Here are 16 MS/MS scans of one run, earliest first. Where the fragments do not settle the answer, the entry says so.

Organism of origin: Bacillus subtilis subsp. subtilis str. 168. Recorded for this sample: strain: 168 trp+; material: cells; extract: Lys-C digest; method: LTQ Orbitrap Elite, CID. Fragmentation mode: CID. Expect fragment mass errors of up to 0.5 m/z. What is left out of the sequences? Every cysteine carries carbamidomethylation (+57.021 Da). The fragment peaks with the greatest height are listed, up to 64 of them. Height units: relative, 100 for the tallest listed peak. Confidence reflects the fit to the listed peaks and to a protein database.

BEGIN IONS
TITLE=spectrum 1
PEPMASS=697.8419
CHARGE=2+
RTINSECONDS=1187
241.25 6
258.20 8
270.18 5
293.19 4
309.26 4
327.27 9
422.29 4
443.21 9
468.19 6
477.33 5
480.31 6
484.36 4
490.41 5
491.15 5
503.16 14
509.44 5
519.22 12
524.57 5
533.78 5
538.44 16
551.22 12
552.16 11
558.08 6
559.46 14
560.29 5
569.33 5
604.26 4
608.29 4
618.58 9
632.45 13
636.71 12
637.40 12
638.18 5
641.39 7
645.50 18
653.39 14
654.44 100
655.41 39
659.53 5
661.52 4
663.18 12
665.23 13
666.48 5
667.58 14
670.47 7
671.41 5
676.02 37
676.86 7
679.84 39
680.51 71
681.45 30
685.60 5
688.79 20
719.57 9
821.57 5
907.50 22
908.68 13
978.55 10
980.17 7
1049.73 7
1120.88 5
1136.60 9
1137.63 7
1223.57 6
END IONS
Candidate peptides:
#1 [+43.0058]-KSSAASTSLDQEK, probability 55%
#2 K[+43.0058]SSAASTSLDQEK, probability 30%
Protein's organism: Bacillus subtilis
Peak annotations for the first candidate:
519.22  y4
632.45  y5
719.57  y6
907.50  y8
978.55  y9
1136.60  y11
1223.57  y12
258.20  y2-H2O
241.25  b2-H2O
688.79  prec-H2O²⁺
908.68  y8 iso1
1137.63  y11 iso1

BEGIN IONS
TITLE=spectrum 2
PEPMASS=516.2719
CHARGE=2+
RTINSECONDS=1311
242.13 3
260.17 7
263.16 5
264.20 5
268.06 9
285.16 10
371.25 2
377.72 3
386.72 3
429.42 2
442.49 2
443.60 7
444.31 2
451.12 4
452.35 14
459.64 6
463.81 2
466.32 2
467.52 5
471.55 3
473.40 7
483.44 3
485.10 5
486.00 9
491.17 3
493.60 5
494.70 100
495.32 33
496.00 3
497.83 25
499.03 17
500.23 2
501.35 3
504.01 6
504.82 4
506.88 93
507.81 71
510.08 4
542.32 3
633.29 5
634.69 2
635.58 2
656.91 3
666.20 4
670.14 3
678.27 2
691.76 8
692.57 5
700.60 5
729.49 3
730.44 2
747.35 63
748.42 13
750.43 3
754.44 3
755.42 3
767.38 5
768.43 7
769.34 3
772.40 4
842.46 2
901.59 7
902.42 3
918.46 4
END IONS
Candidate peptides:
#1 IK[+43.0058]NDEELK, probability 90%
Protein's organism: Bacillus subtilis
Peak annotations:
260.17  y2
633.29  y5
747.35  y6
918.46  y7
285.16  b2
772.40  b6
242.13  y2-H2O
268.06  b2-NH3
506.88  prec-H2O²⁺
748.42  y6 iso1

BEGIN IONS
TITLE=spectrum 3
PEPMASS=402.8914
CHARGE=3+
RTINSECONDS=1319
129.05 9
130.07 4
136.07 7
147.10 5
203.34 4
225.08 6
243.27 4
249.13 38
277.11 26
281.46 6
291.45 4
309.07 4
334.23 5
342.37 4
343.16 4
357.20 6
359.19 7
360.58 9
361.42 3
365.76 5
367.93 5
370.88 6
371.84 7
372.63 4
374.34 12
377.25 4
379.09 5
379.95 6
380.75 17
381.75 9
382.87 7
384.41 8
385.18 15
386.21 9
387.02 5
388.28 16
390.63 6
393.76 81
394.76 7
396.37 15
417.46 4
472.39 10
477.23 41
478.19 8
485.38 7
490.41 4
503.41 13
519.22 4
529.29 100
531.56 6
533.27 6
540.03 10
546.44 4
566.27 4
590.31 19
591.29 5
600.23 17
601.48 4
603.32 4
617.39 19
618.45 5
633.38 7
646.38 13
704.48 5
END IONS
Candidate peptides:
#1 [+43.0058]-GRGYINEVKK, probability 70%
#2 something else, probability 30%
Peak annotations:
147.10  y1
374.34  y3
503.41  y4
617.39  y5
365.76  y6²⁺
477.23  b4
590.31  b5
704.48  b6
485.38  y4-H2O
129.05  b2²⁺ or y1-H2O
136.07  imm(Y)
478.19  b4 iso1
591.29  b5 iso1
618.45  y5 iso1

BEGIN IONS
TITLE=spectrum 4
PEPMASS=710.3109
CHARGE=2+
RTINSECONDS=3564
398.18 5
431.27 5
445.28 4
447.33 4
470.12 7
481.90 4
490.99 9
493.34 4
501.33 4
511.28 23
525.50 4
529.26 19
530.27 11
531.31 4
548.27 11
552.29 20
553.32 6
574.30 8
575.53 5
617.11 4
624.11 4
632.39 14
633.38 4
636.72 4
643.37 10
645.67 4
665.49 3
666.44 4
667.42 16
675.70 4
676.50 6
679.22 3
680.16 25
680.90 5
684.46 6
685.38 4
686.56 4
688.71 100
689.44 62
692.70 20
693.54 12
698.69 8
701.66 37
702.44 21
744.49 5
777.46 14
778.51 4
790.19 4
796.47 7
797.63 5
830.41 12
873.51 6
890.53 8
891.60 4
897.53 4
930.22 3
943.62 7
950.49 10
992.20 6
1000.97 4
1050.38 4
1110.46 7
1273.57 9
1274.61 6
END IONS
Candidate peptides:
#1 [+43.0058]-IGRFGCSECYK, probability 35%
#2 something else, probability 65%
Peak annotations:
470.12  y3
1050.38  y8
632.39  y10²⁺
574.30  b5
950.49  b8
1110.46  b9
1273.57  b10
701.66  prec-H2O²⁺
1274.61  b10 iso1

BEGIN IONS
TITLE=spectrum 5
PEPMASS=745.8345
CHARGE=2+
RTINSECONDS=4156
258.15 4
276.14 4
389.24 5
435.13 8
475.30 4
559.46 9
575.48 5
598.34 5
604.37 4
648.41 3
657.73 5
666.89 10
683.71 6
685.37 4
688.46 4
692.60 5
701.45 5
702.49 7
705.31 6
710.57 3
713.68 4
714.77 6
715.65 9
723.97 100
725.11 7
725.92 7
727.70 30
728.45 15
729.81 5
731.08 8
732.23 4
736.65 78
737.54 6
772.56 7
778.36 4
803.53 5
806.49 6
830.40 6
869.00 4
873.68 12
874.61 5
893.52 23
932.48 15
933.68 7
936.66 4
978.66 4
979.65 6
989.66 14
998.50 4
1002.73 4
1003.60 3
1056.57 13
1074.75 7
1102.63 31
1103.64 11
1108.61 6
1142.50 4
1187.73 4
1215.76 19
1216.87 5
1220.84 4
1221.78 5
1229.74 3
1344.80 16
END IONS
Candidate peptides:
#1 [+43.0058]-DLYYSTTESSGPK, probability 80%
#2 something else, probability 20%
Peak annotations:
475.30  y5
604.37  y6
705.31  y7
806.49  y8
893.52  y9
1056.57  y10
666.89  y12²⁺
435.13  b3
598.34  b4
685.37  b5
1344.80  b12
688.46  y7-NH3
998.50  b8-H2O
736.65  prec-H2O²⁺

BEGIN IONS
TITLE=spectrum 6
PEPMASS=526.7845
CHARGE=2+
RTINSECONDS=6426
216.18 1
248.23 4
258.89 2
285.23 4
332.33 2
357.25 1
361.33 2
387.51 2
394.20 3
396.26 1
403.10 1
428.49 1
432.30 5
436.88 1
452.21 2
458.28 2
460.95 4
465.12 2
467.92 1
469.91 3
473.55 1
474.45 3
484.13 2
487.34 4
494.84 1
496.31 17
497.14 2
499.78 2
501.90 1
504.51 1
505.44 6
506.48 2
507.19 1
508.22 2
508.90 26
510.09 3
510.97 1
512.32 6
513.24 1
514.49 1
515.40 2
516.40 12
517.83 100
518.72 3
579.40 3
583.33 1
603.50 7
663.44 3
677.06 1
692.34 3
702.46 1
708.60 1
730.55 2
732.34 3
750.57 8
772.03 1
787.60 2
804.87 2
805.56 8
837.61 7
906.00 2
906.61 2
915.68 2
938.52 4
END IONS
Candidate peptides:
#1 [+43.0058]-ATSFELLTK, probability 85%
#2 something else, probability 15%
Protein's organism: Bacillus subtilis
Peak annotations:
248.23  y2
361.33  y3
474.45  y4
603.50  y5
750.57  y6
837.61  y7
469.91  y8²⁺
579.40  b5
692.34  b6
805.56  b7
285.23  b3-H2O
432.30  b4-H2O
517.83  prec-H2O²⁺

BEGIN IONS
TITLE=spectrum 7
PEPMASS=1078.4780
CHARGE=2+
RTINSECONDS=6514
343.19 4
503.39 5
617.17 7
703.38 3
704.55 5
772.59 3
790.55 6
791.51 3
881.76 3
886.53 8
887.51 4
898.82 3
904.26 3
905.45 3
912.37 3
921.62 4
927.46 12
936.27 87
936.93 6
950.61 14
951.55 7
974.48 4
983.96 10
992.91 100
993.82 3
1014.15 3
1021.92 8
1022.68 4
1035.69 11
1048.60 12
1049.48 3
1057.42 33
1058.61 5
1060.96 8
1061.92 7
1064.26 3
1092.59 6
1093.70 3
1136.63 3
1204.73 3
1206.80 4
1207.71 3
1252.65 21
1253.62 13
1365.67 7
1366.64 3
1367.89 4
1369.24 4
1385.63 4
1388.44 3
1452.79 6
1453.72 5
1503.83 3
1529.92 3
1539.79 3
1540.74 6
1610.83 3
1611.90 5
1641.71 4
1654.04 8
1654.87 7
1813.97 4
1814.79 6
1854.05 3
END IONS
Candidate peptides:
#1 [+43.0058]-ELPYASSLCAACSEACPVK, probability 85%
#2 something else, probability 15%
Protein's organism: Bacillus subtilis
Peak annotations:
503.39  y4
703.38  y6
790.55  y7
950.61  y8
1092.59  y10
1252.65  y11
1365.67  y12
1452.79  y13
1539.79  y14
1610.83  y15
936.27  y17²⁺
992.91  y18²⁺
704.55  b6
791.51  b7
1206.80  b11
1453.72  b13
1813.97  b16
772.59  y7-H2O
886.53  b8-H2O
951.55  y8 iso1
1093.70  y10 iso1
1207.71  b11 iso1
1253.62  y11 iso1

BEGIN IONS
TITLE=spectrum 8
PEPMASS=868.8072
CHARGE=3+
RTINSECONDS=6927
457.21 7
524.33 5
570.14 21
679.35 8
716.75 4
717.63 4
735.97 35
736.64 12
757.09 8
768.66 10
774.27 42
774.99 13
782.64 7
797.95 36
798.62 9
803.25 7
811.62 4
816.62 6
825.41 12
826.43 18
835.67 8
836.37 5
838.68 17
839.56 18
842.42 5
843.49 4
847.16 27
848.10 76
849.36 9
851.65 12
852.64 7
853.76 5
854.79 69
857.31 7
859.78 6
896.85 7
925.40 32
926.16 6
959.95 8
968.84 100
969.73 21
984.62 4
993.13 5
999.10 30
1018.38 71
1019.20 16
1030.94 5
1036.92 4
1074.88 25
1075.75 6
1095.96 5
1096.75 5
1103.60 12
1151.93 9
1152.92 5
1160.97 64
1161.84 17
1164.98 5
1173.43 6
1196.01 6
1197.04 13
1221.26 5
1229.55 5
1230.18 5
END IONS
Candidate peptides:
#1 [+43.0058]-GLADGLVSGAAHSTADTVRPALQIIK, probability 65%
#2 something else, probability 35%
Peak annotations:
757.09  y14²⁺
925.40  y18²⁺
968.84  y19²⁺
1018.38  y20²⁺
679.35  y20³⁺
1074.88  y21²⁺
1103.60  y22²⁺
735.97  y22³⁺
1160.97  y23²⁺
774.27  y23³⁺
797.95  y24³⁺
457.21  b5
570.14  b6 or y10²⁺

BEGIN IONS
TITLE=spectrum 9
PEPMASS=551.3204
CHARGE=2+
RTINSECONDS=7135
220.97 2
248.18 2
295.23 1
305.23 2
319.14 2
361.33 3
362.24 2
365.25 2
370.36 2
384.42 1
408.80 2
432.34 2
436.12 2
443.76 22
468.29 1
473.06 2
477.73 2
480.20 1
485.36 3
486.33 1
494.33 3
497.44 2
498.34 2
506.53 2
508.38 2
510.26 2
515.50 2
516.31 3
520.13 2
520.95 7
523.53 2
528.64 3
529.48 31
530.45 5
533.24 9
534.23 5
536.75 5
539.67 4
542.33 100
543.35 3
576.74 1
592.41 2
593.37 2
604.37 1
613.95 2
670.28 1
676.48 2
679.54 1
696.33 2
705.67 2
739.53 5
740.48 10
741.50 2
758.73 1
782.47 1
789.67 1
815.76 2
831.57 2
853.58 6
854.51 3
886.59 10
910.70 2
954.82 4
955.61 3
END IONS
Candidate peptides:
#1 [+43.0058]-ATPIIMLTAK, probability 85%
#2 something else, probability 15%
Protein's organism: Bacillus subtilis
Peak annotations:
886.59  y8
443.76  y8²⁺
494.33  y9²⁺
542.33  prec-H2O²⁺

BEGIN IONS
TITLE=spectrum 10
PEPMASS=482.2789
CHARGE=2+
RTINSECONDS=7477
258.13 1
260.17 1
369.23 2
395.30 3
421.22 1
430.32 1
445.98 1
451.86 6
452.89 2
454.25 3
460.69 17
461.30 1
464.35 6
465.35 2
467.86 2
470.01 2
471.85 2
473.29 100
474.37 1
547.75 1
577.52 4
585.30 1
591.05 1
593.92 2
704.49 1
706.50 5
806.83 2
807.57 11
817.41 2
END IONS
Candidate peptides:
#1 [+43.0058]-LTEFGIIK, probability 90%
Protein's organism: Bacillus subtilis
Peak annotations:
577.52  y5
706.50  y6
807.57  y7
817.41  b7
395.30  y7-H2O²⁺
369.23  b3-H2O
473.29  prec-H2O²⁺

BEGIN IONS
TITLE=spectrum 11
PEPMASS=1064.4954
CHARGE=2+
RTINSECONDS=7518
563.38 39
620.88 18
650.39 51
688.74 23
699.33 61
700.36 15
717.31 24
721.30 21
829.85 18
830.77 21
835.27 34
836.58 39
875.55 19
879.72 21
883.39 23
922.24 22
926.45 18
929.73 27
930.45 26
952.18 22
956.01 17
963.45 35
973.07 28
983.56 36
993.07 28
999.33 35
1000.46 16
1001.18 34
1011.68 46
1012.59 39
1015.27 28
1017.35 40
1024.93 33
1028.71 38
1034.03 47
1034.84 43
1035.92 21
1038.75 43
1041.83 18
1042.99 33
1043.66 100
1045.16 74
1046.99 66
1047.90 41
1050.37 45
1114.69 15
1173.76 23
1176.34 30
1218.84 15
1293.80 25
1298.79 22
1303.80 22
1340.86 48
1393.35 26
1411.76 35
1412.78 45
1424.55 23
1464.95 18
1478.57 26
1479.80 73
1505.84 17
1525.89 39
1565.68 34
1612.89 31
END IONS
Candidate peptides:
#1 [+43.0058]-TDSGLSIINDAYNASPTSMK, probability 35%
#2 something else, probability 65%
Peak annotations:
563.38  y5
650.39  y6
721.30  y7
835.27  y8
1298.79  y12
1411.76  y13
717.31  b7
1293.80  b12
1478.57  b14
1565.68  b15
699.33  b7-H2O
926.45  b9-H2O
700.36  b7-H2O iso1

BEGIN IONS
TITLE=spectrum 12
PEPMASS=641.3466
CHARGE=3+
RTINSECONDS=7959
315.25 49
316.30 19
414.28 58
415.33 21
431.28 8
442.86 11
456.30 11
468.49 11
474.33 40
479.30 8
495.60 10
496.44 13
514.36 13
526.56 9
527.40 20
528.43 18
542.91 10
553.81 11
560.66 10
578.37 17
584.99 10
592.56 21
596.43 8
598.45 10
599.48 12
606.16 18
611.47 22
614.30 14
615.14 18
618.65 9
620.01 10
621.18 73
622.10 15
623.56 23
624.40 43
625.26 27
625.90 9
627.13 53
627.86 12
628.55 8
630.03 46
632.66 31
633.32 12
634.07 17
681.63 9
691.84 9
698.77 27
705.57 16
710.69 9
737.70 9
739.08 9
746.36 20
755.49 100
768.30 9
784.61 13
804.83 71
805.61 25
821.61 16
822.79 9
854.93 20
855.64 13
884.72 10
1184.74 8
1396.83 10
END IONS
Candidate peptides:
#1 [+43.0058]-FSKEGLTFDDVLLVPAK, probability 80%
#2 something else, probability 20%
Peak annotations:
315.25  y3
414.28  y4
527.40  y5
578.37  y16³⁺
592.56  b10²⁺
804.83  b14²⁺
468.49  b8-H2O²⁺
415.33  y4 iso1

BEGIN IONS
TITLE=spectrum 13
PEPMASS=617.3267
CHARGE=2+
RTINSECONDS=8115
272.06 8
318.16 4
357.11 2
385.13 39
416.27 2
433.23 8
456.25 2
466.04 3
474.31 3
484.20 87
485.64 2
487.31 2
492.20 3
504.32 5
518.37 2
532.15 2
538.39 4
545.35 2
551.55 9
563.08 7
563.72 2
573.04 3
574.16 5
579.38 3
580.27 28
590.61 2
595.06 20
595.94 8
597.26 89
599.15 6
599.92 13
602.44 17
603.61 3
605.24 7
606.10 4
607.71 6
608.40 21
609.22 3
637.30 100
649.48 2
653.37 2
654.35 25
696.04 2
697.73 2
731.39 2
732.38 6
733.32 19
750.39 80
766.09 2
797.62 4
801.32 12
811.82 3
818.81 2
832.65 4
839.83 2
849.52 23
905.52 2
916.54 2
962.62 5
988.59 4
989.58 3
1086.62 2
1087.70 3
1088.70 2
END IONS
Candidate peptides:
#1 [+43.0058]-DILVIGFDGNK, probability 90%
Protein's organism: Bacillus subtilis
Peak annotations:
318.16  y3
433.23  y4
580.27  y5
637.30  y6
750.39  y7
849.52  y8
962.62  y9
272.06  b2
385.13  b3
484.20  b4
597.26  b5
654.35  b6
801.32  b7
916.54  b8
1087.70  b10
732.38  y7-H2O
733.32  y7-NH3
579.38  b5-H2O
357.11  a3
456.25  a4
608.40  prec-H2O²⁺

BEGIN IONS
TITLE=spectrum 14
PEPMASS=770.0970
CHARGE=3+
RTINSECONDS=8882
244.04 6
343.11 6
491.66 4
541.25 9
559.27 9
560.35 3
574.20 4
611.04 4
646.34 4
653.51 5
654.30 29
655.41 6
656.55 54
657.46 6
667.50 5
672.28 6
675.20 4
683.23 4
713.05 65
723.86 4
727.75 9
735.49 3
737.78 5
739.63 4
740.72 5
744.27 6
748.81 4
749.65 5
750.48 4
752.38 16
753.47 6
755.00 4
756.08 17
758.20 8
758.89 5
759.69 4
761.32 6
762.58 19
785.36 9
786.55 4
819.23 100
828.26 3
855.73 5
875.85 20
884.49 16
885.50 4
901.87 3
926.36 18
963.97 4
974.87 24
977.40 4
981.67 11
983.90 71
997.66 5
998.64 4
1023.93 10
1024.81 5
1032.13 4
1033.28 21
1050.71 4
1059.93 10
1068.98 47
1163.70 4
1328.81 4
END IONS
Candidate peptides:
#1 [+43.0058]-EAVDTLIVIPNDRILEIVDK, probability 90%
Protein's organism: Bacillus subtilis
Peak annotations:
656.55  y11²⁺
762.58  y13²⁺
819.23  y14²⁺
875.85  y15²⁺
926.36  y16²⁺
983.90  y17²⁺
1033.28  y18²⁺
1068.98  y19²⁺
244.04  b2
559.27  b5
672.28  b6
785.36  b7
884.49  b8
997.66  b9
541.25  b5-H2O
654.30  b6-H2O
713.05  y12²⁺ or y19³⁺
974.87  b17²⁺ or y17-H2O²⁺
1023.93  b18²⁺ or y18-H2O²⁺
1059.93  y19-H2O²⁺ or y19-NH3²⁺
560.35  b5 iso1
655.41  b6-H2O iso1
786.55  b7 iso1
885.50  b8 iso1
998.64  b9 iso1

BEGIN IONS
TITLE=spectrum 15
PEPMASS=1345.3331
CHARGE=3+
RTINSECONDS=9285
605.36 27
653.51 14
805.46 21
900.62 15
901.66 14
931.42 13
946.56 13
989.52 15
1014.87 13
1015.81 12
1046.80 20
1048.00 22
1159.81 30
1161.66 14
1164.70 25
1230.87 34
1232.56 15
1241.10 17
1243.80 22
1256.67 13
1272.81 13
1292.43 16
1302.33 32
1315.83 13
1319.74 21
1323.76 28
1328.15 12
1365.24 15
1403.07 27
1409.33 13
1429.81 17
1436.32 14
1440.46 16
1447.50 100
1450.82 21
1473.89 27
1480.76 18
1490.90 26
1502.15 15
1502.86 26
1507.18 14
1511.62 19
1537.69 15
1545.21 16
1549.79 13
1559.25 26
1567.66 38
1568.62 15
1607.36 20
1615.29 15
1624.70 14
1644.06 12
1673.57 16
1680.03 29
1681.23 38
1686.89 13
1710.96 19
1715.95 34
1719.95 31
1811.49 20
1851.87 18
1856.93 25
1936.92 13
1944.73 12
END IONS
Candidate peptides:
#1 [+43.0058]-GLTVMENLLQGHPDIQAVFAHNDEMALGALEAINSSGK, probability 30%
#2 something else, probability 70%
Peak annotations:
605.36  y6
805.46  y8
989.52  y10
1046.80  y11
1159.81  y12
1230.87  y13
1490.90  y15
1719.95  y17
1856.93  y18
1243.80  y24²⁺
1567.66  y30²⁺
1681.23  y32²⁺
1241.10  y35³⁺
931.42  b17²⁺
1272.81  b23²⁺
1403.07  b25²⁺
1680.03  b31²⁺
1944.73  b37²⁺
1473.89  y15-NH3
1292.43  y25-H2O²⁺
1319.74  b12-NH3

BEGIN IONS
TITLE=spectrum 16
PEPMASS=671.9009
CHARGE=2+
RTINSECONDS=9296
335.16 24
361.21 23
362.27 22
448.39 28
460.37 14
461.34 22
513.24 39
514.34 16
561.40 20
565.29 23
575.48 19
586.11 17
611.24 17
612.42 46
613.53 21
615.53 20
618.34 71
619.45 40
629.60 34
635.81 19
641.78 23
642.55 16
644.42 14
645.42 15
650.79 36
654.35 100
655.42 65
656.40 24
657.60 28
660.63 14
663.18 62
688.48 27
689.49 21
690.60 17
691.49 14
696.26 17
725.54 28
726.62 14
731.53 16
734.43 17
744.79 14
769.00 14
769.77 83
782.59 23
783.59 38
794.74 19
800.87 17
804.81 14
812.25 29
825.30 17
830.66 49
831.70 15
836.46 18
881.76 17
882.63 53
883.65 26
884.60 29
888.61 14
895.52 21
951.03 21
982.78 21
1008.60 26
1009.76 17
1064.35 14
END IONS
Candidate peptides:
#1 [+43.0058]-DLQIVLGLITSK, probability 85%
#2 something else, probability 15%
Protein's organism: Bacillus subtilis
Peak annotations:
335.16  y3
448.39  y4
561.40  y5
618.34  y6
731.53  y7
830.66  y8
513.24  b4
612.42  b5
725.54  b6
782.59  b7
895.52  b8
1008.60  b9
663.18  prec-H2O²⁺
514.34  b4 iso1
613.53  b5 iso1
726.62  b6 iso1
831.70  y8 iso1
1009.76  b9 iso1